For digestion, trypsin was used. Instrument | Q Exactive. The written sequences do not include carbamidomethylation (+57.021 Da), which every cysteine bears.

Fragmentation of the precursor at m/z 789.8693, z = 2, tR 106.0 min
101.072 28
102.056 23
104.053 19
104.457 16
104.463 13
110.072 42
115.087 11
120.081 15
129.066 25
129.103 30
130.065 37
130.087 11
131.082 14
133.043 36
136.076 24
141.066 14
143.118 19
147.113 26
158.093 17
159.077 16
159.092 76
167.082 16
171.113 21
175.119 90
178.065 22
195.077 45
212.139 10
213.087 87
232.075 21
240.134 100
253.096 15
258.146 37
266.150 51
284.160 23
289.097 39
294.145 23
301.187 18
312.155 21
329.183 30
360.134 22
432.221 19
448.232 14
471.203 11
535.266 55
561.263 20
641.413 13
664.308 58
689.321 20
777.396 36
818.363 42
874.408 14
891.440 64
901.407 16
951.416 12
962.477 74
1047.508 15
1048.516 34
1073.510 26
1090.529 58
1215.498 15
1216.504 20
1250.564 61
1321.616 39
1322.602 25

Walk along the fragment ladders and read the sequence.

The precursor sits at m/z 789.8693 with charge 2+, so the neutral mass is 1577.724 Da.

y series, reading in from the C-terminus, initial value water plus a proton (19.018):
y1 175.119: +156.101 = R
y3 448.232: +273.113 = perhaps C(+57.02) + L/I, or S + W (order unknown)
y4 535.266: +87.034 = S
y5 664.308: +129.042 = E
y6 777.396: +113.088 = L/I
y7 891.440: +114.044 = N
y8 962.477: +71.037 = A
y9 1090.529: +128.052 = Q
y10 1250.564: +160.035 = C(+57.02)
y11 1321.616: +71.052 = A
From the last y ion up to MH+: 257.12 = perhaps A + W, or E + Q (order unknown)

Stepping through the b ions from the N-terminus, beginning from a proton (1.007):
b2 159.077: +158.070 = perhaps A + S, or G + T (order unknown)
b3 258.146: +99.069 = V
b4 329.183: +71.037 = A

Reading, N- to C-terminus: (158.070 Da)VACQANLES(273.113 Da)R (unresolved stretches are given as masses). L stands for leucine or isoleucine, which have the same mass.

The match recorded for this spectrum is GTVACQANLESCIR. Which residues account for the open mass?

158.070: GT, 158.069 by calculation
273.113: C(+57.02)I, 273.115 by calculation
Calculated mass 1577.729 Da; observed 1577.724 Da.

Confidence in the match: high
Peak annotations: [(101.07, "immonium Q"), (102.06, "immonium E"), (131.08, "a2"), (133.04, "immonium C(cam)"), (141.07, "b2-H2O"), (158.09, "y1-NH3"), (159.08, "b2"), (175.12, "y1"), (232.08, "internal AC"), (240.13, "b3-H2O"), (258.15, "b3"), (289.10, "internal CQ"), (301.19, "a4"), (329.18, "b4"), (360.13, "internal ACQ"), (448.23, "y3"), (471.20, "b5-H2O"), (535.27, "y4"), (664.31, "y5"), (777.40, "y6"), (874.41, "y7-NH3"), (891.44, "y7"), (962.48, "y8"), (1073.51, "y9-NH3"), (1090.53, "y9"), (1250.56, "y10"), (1321.62, "y11")]
Probably co-isolated: LGETHDGSATMDWM(+15.99)EQEQER (3+, m/z 789.33): b2 171.11, y3 432.22, y4 561.26, y5 689.32, y6 818.36, b12 1215.50